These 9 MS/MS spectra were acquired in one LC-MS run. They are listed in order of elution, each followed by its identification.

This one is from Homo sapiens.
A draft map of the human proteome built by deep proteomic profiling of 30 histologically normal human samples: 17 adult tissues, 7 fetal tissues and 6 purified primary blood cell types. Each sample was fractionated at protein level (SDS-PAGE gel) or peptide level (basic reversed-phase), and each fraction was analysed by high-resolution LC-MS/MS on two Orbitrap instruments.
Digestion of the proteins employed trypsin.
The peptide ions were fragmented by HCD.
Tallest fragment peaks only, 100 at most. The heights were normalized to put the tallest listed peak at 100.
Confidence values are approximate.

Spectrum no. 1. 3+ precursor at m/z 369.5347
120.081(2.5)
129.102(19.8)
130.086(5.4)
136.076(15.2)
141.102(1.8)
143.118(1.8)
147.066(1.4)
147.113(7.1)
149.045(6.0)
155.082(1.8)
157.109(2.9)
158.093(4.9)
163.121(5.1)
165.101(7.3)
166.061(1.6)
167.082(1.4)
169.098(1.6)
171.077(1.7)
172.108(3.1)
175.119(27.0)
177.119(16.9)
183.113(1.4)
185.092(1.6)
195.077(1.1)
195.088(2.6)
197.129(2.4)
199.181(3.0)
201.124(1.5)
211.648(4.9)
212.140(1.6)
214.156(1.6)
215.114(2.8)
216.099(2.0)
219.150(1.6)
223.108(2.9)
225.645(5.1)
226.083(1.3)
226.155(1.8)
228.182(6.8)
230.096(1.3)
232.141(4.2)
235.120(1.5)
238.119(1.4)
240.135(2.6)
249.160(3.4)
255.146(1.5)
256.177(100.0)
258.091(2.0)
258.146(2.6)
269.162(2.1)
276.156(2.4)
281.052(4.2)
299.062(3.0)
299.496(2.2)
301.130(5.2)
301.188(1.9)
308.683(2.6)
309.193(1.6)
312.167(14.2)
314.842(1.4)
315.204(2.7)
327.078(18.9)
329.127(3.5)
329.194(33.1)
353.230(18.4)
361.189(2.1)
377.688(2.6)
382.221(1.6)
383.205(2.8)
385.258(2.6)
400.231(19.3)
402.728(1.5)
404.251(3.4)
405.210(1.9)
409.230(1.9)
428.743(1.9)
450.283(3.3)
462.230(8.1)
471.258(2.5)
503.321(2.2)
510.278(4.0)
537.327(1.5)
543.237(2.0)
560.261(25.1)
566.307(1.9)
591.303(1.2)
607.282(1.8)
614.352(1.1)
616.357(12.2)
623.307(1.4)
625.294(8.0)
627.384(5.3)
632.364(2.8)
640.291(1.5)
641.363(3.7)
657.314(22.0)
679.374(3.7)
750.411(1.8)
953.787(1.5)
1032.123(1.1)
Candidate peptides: {"RVPPPC[Carbamidomethyl]APGR": "confident, 99%"}
Explained peaks: 175.12 is y1 | 232.14 is y2 | 329.19 is y3 | 165.10 is y3(2+) | 400.23 is y4 | 560.26 is y5 | 657.31 is y6 | 377.69 is y7(2+) | 256.18 is b2 | 353.23 is b3 | 177.12 is b3(2+) | 450.28 is b4 | 225.65 is b4(2+) | 157.11 is y1-H2O | 158.09 is y1-NH3 | 215.11 is y2-NH3 | 312.17 is y3-NH3 | 382.22 is y4-H2O | 383.21 is y4-NH3 | 543.24 is y5-NH3 | 640.29 is y6-NH3 | 120.08 is b2-NH3(2+) | 228.18 is a2 | 141.10 is internal-AP-CO | 155.08 is internal-PG | 169.10 is internal-AP | 197.13 is internal-VP | 230.10 is internal-PC[Carbamidomethyl]-CO | 258.09 is internal-PC[Carbamidomethyl] | 329.13 is internal-PC[Carbamidomethyl]A

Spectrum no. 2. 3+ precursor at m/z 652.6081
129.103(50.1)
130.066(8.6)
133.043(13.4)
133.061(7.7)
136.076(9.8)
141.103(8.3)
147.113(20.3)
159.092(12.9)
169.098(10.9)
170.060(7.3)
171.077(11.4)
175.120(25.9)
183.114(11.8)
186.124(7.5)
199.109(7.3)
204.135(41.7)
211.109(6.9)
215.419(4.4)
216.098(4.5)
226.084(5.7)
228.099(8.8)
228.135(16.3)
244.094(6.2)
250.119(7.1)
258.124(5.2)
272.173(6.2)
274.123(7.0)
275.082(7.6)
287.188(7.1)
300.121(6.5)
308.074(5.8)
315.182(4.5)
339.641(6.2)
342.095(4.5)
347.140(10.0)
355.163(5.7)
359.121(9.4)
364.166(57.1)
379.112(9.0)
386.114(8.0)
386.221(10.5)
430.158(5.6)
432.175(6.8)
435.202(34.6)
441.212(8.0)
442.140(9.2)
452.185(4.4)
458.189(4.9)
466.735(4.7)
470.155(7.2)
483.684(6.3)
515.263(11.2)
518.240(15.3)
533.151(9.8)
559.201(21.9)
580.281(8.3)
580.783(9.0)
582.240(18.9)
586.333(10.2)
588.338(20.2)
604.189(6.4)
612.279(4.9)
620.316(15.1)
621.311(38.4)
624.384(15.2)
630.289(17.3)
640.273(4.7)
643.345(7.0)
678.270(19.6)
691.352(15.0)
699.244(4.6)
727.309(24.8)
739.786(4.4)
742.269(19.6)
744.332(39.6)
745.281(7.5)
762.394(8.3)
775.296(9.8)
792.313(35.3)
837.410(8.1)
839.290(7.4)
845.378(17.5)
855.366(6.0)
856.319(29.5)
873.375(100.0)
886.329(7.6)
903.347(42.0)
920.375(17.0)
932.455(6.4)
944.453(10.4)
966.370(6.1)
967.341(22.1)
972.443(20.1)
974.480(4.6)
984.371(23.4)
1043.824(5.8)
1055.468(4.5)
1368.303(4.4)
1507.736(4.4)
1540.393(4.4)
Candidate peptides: {"KWAEDNEVQNC[Carbamidomethyl]M[Oxidation]AC[Carbamidomethyl]GK": "confident, 99%"}
Explained peaks: 147.11 is y1 | 204.14 is y2 | 364.17 is y3 | 435.20 is y4 | 582.24 is y5 | 742.27 is y6 | 856.32 is y7 | 984.37 is y8 | 315.18 is b2 | 386.22 is b3 | 515.26 is b4 | 630.29 is b5 | 744.33 is b6 | 873.38 is b7 | 972.44 is b8 | 129.10 is y1-H2O | 186.12 is y2-H2O | 347.14 is y3-NH3 | 518.24 is y5-CH4SO | 678.27 is y6-CH4SO | 792.31 is y7-CH4SO | 839.29 is y7-NH3 | 920.38 is y8-CH4SO | 967.34 is y8-NH3 | 612.28 is b5-H2O | 727.31 is b6-NH3 | 855.37 is b7-H2O | 287.19 is a2 | 845.38 is a7 | 944.45 is a8 | 216.10 is internal-NE-CO | 226.08 is internal-NE-H2O | 228.14 is internal-VQ | 244.09 is internal-NE | 258.12 is internal-WA | 275.08 is internal-NC[Carbamidomethyl] | 308.07 is internal-C[Carbamidomethyl]M[Oxidation] | 359.12 is internal-EDN | 379.11 is internal-C[Carbamidomethyl]M[Oxidation]A | 430.16 is internal-AEDN | 458.19 is internal-DNEV | 133.04 is imm C(cam) | 159.09 is imm W

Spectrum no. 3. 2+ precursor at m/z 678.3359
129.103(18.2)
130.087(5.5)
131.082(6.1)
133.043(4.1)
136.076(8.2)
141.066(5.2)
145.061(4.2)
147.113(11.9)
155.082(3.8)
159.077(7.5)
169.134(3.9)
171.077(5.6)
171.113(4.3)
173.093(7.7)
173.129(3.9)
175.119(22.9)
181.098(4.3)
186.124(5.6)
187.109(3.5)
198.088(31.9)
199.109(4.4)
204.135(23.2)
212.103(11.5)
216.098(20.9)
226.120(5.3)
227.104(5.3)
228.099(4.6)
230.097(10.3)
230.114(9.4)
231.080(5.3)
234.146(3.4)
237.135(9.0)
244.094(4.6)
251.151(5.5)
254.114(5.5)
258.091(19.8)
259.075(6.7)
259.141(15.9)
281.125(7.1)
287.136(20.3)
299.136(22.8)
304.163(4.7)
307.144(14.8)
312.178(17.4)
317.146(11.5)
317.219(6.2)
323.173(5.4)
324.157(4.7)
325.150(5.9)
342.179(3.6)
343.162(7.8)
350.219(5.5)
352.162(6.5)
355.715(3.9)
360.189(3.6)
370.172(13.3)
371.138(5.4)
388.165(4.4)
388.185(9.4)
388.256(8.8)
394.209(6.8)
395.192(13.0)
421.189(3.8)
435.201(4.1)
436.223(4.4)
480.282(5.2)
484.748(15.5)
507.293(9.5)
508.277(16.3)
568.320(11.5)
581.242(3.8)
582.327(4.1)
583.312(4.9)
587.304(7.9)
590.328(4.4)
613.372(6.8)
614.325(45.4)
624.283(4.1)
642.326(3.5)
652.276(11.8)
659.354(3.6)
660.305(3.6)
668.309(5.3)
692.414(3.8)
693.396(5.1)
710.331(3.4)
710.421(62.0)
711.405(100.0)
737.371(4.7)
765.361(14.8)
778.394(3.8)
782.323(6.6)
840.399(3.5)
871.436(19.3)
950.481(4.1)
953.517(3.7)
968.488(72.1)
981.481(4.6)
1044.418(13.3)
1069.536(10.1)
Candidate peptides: {"ASGATPC[Carbamidomethyl]PPQ[Deamidated]AIGK": "confident, 99%"}
Explained peaks: 147.11 is y1 | 204.14 is y2 | 317.22 is y3 | 388.26 is y4 | 711.41 is y7 | 871.44 is y8 | 436.22 is y8(2+) | 968.49 is y9 | 484.75 is y9(2+) | 1069.54 is y10 | 159.08 is b2 | 216.10 is b3 | 287.14 is b4 | 388.19 is b5 | 129.10 is y1-H2O | 130.09 is y1-NH3 | 186.12 is y2-H2O | 187.11 is y2-NH3 | 141.07 is b2-H2O | 198.09 is b3-H2O | 370.17 is b5-H2O | 131.08 is a2 | 259.14 is a4 | 360.19 is a5 | 212.10 is internal-GAT-H2O | 230.11 is internal-GAT | 317.15 is internal-SGAT | 324.16 is internal-PPQ[Deamidated] | 395.19 is internal-PPQ[Deamidated]A | 508.28 is internal-PPQ[Deamidated]AI | 581.24 is internal-PC[Carbamidomethyl]PPQ[Deamidated] | 652.28 is internal-PC[Carbamidomethyl]PPQ[Deamidated]A | 133.04 is imm C(cam)

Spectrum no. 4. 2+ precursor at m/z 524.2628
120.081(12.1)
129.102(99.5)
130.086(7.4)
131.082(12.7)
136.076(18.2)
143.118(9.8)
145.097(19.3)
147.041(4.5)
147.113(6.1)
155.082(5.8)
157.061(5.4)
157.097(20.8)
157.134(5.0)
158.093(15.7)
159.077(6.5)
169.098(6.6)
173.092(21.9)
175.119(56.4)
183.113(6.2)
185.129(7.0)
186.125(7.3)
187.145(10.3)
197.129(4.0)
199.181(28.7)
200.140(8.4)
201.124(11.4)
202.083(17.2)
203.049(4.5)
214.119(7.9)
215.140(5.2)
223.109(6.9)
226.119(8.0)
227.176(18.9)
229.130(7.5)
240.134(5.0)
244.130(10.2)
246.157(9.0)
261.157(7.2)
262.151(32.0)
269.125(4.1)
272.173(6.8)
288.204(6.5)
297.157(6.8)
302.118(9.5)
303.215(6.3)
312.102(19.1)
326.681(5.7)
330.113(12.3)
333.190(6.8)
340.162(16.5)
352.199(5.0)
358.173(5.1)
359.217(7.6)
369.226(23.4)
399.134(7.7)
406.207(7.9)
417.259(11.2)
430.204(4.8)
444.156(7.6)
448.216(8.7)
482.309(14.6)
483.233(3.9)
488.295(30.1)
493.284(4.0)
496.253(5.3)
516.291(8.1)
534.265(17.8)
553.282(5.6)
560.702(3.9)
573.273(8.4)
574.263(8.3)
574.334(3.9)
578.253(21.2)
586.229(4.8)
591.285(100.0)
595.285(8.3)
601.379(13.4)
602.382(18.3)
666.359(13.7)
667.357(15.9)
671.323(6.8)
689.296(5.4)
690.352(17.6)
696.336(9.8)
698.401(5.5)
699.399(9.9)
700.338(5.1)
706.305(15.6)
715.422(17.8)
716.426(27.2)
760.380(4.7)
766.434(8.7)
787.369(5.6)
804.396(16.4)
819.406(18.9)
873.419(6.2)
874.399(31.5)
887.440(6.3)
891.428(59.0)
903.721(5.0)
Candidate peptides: {"[Carbamyl]-ISNVGSNSAR": "confident, 99%"}
Explained peaks: 175.12 is y1 | 246.16 is y2 | 333.19 is y3 | 534.27 is y5 | 591.29 is y6 | 690.35 is y7 | 804.40 is y8 | 891.43 is y9 | 157.10 is b1 | 244.13 is b2 | 358.17 is b3 | 158.09 is y1-NH3 | 229.13 is y2-NH3 | 430.20 is y4-NH3 | 573.27 is y6-H2O | 574.26 is y6-NH3 | 787.37 is y8-NH3 | 874.40 is y9-NH3 | 226.12 is b2-H2O | 340.16 is b3-H2O | 496.25 is b5-H2O | 129.10 is a1 | 131.08 is internal-SA-CO | 159.08 is internal-SA | 186.13 is internal-NV-CO | 202.08 is internal-SN | 214.12 is internal-NV

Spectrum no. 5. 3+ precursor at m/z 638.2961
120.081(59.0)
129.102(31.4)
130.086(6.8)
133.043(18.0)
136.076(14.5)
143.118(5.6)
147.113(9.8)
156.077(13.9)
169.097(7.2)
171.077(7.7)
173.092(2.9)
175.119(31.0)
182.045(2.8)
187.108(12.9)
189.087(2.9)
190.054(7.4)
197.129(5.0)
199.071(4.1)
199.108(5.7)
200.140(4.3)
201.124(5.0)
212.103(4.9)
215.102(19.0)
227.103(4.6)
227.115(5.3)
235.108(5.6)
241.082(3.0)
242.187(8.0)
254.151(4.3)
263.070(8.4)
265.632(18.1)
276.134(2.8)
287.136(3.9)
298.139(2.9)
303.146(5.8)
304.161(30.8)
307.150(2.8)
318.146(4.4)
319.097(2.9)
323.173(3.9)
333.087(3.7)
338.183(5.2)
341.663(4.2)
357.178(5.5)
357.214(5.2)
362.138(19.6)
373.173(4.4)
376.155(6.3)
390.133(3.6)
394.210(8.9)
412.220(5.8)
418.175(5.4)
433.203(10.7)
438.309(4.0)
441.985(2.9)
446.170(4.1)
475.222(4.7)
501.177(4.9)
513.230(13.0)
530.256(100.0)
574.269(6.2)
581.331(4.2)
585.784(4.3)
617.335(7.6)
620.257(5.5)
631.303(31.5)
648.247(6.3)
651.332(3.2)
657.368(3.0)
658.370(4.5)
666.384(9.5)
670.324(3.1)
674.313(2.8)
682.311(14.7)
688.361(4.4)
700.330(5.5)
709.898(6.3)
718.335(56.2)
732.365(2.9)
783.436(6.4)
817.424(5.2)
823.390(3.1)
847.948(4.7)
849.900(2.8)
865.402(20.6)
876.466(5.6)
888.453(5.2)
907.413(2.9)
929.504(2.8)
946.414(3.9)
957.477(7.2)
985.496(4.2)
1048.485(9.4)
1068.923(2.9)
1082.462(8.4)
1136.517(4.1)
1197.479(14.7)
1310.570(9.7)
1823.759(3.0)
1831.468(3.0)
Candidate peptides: {"VDM[Oxidation]LKLDGC[Carbamidomethyl]FSTPEER": "confident, 99%"}
Explained peaks: 175.12 is y1 | 304.16 is y2 | 433.20 is y3 | 530.26 is y4 | 265.63 is y4(2+) | 631.30 is y5 | 718.34 is y6 | 865.40 is y7 | 1082.46 is y9 | 1197.48 is y10 | 1310.57 is y11 | 849.90 is y14(2+) | 907.41 is y15(2+) | 215.10 is b2 | 362.14 is b3 | 475.22 is b4 | 888.45 is b8 | 1048.49 is b9 | 287.14 is y2-NH3 | 307.15 is y5-H2O(2+) | 700.33 is y6-H2O | 298.14 is b3-CH4SO | 187.11 is a2 | 171.08 is internal-ST-H2O | 189.09 is internal-ST | 199.11 is internal-TP | 227.10 is internal-PE | 235.11 is internal-FS | 242.19 is internal-LK | 263.07 is internal-DM[Oxidation] | 333.09 is internal-DGC[Carbamidomethyl] | 357.21 is internal-KLD | 376.16 is internal-DM[Oxidation]L | 446.17 is internal-LDGC[Carbamidomethyl] | 120.08 is imm F | 133.04 is imm C(cam)

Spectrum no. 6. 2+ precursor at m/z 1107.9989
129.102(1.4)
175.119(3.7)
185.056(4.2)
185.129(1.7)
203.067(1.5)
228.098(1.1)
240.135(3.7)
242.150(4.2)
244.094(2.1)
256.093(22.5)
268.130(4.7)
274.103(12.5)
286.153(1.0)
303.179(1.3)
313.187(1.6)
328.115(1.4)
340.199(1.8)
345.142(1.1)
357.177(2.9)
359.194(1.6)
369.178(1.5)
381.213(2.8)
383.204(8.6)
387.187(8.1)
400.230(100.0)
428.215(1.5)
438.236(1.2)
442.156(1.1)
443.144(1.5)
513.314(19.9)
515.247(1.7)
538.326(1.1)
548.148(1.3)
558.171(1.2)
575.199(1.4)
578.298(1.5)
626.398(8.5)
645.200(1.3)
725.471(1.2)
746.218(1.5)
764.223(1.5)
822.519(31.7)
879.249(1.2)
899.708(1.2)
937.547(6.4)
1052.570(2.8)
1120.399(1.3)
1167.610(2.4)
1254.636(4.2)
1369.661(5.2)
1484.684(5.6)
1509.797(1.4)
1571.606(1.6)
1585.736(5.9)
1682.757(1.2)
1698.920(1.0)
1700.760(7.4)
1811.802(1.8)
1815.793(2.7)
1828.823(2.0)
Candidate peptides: {"DSALQDTDDSDDDPVLIPGAR": "confident, 99%"}
Explained peaks: 175.12 is y1 | 303.18 is y3 | 400.23 is y4 | 513.31 is y5 | 626.40 is y6 | 725.47 is y7 | 822.52 is y8 | 937.55 is y9 | 1052.57 is y10 | 1167.61 is y11 | 1254.64 is y12 | 1369.66 is y13 | 1484.68 is y14 | 1585.74 is y15 | 1700.76 is y16 | 1828.82 is y17 | 203.07 is b2 | 274.10 is b3 | 387.19 is b4 | 515.25 is b5 | 1815.79 is b17 | 286.15 is y3-NH3 | 383.20 is y4-NH3 | 1682.76 is y16-H2O | 1811.80 is y17-NH3 | 185.06 is b2-H2O | 256.09 is b3-H2O | 369.18 is b4-H2O | 1571.61 is b15-H2O | 359.19 is a4 | 185.13 is internal-AL | 242.15 is internal-LQ | 244.09 is internal-QD | 313.19 is internal-ALQ | 328.12 is internal-DDP | 345.14 is internal-QDT | 357.18 is internal-LQD | 428.22 is internal-ALQD | 443.14 is internal-DDDP

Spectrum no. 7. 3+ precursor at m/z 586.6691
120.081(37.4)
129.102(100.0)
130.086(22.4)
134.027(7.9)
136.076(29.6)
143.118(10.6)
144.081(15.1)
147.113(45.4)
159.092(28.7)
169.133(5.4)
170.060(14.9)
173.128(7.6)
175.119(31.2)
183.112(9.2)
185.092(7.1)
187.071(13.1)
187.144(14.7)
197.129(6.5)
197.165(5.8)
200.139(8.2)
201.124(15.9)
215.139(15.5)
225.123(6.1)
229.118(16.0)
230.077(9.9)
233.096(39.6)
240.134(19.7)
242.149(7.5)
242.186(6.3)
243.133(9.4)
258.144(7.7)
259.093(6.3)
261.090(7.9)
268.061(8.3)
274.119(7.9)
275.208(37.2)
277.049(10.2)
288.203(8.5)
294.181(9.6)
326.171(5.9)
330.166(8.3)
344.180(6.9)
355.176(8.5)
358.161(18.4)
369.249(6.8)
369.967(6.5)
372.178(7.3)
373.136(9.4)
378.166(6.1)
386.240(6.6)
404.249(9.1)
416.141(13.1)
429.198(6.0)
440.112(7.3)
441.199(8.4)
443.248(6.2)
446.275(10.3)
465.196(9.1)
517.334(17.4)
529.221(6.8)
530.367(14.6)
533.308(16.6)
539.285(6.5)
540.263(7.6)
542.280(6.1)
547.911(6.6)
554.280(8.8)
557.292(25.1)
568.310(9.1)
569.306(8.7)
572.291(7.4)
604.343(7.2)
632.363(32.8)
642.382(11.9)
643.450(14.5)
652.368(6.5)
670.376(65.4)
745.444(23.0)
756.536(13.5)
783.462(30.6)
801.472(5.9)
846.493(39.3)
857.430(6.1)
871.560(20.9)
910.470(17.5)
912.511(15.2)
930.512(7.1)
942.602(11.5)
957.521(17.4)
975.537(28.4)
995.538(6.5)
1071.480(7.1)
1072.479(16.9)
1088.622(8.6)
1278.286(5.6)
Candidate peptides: {"KAVEELLETLDLEKK": "confident, 99%"}
Explained peaks: 147.11 is y1 | 275.21 is y2 | 404.25 is y3 | 517.33 is y4 | 632.36 is y5 | 745.44 is y6 | 846.49 is y7 | 975.54 is y8 | 1088.62 is y9 | 200.14 is b2 | 557.29 is b5 | 670.38 is b6 | 783.46 is b7 | 912.51 is b8 | 129.10 is y1-H2O | 130.09 is y1-NH3 | 386.24 is y3-H2O | 957.52 is y8-H2O | 183.11 is b2-NH3 | 539.29 is b5-H2O | 540.26 is b5-NH3 | 652.37 is b6-H2O | 995.54 is b9-H2O | 642.38 is a6 | 326.17 is internal-LET-H2O | 330.17 is internal-TLD | 344.18 is internal-LET | 358.16 is internal-VEE | 372.18 is internal-EEL | 429.20 is internal-AVEE | 443.25 is internal-TLDL

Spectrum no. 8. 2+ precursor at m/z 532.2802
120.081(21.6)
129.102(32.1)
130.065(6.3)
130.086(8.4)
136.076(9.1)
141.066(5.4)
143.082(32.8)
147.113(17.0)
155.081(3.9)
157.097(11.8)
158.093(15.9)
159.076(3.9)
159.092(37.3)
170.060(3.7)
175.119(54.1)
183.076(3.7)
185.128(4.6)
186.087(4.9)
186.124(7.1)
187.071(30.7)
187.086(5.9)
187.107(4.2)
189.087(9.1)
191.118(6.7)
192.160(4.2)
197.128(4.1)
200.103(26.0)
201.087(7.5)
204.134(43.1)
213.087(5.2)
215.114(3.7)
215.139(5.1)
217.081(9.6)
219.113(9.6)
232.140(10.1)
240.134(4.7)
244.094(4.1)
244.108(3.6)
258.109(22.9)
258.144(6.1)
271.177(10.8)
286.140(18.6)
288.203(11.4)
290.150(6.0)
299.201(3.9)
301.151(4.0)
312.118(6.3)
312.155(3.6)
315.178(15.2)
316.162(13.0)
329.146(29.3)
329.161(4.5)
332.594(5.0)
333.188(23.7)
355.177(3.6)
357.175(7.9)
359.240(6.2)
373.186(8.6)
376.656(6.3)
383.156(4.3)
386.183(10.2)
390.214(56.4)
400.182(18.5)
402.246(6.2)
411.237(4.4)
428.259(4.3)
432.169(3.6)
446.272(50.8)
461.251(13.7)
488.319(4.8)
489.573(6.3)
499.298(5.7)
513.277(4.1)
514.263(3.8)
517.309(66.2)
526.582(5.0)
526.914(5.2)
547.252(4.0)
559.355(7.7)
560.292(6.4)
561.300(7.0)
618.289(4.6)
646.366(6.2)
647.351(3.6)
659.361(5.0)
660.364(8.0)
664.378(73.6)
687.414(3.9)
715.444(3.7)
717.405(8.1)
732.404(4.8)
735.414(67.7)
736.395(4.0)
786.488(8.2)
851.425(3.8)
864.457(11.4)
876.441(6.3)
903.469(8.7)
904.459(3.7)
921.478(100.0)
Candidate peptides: {"[Carbamyl]-VGEAFALTGR": "confident, 99%"}
Explained peaks: 175.12 is y1 | 232.14 is y2 | 333.19 is y3 | 446.27 is y4 | 517.31 is y5 | 664.38 is y6 | 735.41 is y7 | 864.46 is y8 | 921.48 is y9 | 143.08 is b1 | 200.10 is b2 | 329.15 is b3 | 400.18 is b4 | 547.25 is b5 | 618.29 is b6 | 158.09 is y1-NH3 | 215.11 is y2-NH3 | 315.18 is y3-H2O | 316.16 is y3-NH3 | 428.26 is y4-H2O | 499.30 is y5-H2O | 646.37 is y6-H2O | 647.35 is y6-NH3 | 717.41 is y7-H2O | 903.47 is y9-H2O | 904.46 is y9-NH3 | 301.15 is a3 | 141.07 is internal-TG-H2O | 159.08 is internal-TG | 183.08 is internal-EA-H2O | 185.13 is internal-AL | 187.07 is internal-GE | 191.12 is internal-AF-CO | 197.13 is internal-LT-H2O | 201.09 is internal-EA | 215.14 is internal-LT | 219.11 is internal-AF | 258.11 is internal-GEA | 290.15 is internal-AFA | 120.08 is imm F

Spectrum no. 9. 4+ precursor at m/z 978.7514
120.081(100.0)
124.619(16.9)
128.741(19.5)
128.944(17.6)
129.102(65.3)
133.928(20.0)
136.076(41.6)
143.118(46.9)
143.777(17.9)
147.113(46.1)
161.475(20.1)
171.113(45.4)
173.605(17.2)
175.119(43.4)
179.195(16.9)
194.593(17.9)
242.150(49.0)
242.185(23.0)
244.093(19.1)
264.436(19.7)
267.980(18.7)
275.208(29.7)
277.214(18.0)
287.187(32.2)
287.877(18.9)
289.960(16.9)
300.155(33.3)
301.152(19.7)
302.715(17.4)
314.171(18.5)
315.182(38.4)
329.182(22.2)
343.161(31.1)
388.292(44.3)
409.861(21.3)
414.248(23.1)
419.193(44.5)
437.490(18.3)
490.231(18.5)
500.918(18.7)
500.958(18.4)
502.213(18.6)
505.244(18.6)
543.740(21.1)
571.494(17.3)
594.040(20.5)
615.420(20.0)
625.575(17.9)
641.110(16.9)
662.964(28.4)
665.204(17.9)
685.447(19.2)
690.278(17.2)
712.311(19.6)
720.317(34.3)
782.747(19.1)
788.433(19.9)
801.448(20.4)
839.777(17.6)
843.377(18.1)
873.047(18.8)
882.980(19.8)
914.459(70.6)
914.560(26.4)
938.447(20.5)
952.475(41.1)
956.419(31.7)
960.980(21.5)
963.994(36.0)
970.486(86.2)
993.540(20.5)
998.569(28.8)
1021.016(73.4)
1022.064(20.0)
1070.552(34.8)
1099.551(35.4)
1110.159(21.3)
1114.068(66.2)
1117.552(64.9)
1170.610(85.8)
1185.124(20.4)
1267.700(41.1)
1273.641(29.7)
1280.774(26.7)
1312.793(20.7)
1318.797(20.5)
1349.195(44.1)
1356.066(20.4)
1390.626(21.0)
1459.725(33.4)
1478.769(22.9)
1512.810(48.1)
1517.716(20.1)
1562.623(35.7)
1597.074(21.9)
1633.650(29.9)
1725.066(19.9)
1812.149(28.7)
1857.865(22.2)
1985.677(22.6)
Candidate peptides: {"GLAADQTEALFVGDAILSVNGEDLSSATHDEAVQVLKK": "probable, 90%"}
Explained peaks: 147.11 is y1 | 275.21 is y2 | 388.29 is y3 | 615.42 is y5 | 914.56 is y8 | 1267.70 is y11 | 1512.81 is y14 | 963.99 is y18(2+) | 1021.02 is y19(2+) | 1070.55 is y20(2+) | 1114.07 is y21(2+) | 1170.61 is y22(2+) | 171.11 is b2 | 242.15 is b3 | 970.49 is b10 | 1117.55 is b11 | 1273.64 is b13 | 1459.73 is b15 | 129.10 is y1-H2O | 952.48 is b10-H2O | 1099.55 is b11-H2O | 143.12 is a2 | 244.09 is internal-GDA | 300.16 is internal-DAI | 301.15 is internal-SVN | 314.17 is internal-EAL | 343.16 is internal-VGDA | 419.19 is internal-FVGD | 120.08 is imm F